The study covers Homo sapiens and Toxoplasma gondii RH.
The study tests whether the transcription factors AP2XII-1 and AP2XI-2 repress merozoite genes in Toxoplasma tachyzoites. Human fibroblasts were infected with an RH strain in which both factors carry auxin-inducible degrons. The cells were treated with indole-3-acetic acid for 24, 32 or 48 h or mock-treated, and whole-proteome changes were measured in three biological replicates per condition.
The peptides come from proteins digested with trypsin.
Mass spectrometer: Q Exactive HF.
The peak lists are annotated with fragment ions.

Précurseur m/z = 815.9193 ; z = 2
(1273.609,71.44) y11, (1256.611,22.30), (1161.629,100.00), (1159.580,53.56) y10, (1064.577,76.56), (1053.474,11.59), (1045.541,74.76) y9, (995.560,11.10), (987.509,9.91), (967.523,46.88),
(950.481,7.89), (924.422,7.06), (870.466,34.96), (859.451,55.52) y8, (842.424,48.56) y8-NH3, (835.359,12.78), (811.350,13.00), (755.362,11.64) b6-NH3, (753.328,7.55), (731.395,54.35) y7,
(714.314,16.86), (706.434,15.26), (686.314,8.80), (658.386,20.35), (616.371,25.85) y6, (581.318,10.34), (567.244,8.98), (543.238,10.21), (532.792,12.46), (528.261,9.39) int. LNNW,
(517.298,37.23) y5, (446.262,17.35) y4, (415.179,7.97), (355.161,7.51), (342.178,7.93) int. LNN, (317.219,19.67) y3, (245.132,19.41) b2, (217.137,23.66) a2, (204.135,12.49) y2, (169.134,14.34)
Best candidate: LMLNNWQDVAELGK
Confidence in the match: secure
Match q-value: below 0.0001 | Measured neutral mass: 1629.824 Da